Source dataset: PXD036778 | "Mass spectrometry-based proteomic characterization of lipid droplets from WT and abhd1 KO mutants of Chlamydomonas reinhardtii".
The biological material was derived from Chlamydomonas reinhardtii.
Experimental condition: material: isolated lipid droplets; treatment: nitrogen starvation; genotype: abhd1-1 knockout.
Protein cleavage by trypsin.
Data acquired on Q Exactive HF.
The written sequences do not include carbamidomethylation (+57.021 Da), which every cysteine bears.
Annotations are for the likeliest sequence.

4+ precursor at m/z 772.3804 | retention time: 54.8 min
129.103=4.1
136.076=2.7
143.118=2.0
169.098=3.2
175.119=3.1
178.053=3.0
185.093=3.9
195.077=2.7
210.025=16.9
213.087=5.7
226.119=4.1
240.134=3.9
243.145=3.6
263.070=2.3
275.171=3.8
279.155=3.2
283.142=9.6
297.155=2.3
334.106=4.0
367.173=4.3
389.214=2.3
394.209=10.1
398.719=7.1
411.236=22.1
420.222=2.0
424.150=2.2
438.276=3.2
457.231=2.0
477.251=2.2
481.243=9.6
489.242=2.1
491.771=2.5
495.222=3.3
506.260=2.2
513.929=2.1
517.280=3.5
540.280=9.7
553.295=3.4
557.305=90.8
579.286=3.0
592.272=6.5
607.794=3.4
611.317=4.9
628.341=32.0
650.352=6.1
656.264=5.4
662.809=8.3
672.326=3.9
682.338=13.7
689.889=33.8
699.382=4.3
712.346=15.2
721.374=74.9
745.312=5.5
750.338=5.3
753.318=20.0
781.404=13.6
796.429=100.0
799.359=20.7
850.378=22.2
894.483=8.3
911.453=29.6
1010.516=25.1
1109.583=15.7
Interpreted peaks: a2 at 143.118; int(PA) at 169.098; int(DP-CO) at 185.093; int(DP) at 213.087; int(PQ) at 226.119; int(PAA) at 240.134; int(NK) at 243.145; int(M[Oxidation]D) at 263.070; y2 at 275.171; y5^2 at 279.155; int(PAN) at 283.142; int(PQA) at 297.155; int(AM[Oxidation]D) at 334.106; y3 at 389.214; int(PPQA) at 394.209; y8^2 at 398.719; int(PANK) at 411.236; int(PPPQ) at 420.222; y5-NH3 at 540.280; y5 at 557.305; y6-NH3 at 611.317; y6 at 628.341; y7 at 699.382; b17-H2O^2 at 712.346; y8 at 796.429; y9 at 911.453; b12 at 1010.516; b13 at 1109.583
Match: GLGPGGVEKGSAVAM[Oxidation]GGPPPPQAM[Oxidation]DPAAPANKQ (good, 90%)
Modifications: oxidation on M15 and oxidation on M24; Theoretical neutral mass: 3085.4961 Da; Mass error: -1.2 ppm; Explained intensity: 56%; Precursor neutral mass: 3085.492 Da